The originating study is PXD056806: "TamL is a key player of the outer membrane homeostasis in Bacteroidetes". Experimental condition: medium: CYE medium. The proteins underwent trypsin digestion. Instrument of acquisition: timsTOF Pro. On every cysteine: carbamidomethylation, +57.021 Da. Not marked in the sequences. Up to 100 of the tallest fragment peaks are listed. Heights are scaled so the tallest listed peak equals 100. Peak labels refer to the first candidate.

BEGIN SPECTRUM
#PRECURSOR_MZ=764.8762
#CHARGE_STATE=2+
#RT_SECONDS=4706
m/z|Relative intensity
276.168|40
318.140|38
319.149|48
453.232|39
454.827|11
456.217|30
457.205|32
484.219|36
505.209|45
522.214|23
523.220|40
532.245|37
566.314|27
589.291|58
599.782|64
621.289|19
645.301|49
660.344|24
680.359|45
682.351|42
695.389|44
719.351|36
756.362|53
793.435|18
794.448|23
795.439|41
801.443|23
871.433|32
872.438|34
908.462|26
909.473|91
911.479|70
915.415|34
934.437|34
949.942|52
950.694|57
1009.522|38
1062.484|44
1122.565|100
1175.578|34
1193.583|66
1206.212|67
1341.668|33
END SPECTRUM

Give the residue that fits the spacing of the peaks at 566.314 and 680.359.
They sit 114.045 apart, and that matches asparagine (N) (residue mass 114.043).

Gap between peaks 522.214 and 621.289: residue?
With a residue mass of 99.068, valine (V) matches the gap of 99.075.

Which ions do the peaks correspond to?
m/z 453.232: y(3)
m/z 566.314: y(4)
m/z 680.359: y(5)
m/z 793.435: y(6)
m/z 908.462: y(7)
m/z 1122.565: y(9)
m/z 1193.583: y(10)
m/z 522.214: b(5)
m/z 621.289: b(6)
m/z 1175.578: y(10)-18
m/z 318.140: b(3)-18
m/z 756.362: precursor-17(2+)

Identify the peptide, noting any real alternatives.
  TSFADVDINIFMR | near certain

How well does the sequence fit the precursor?
From the calculated m/z, 764.8769, an error of -0.9 ppm follows.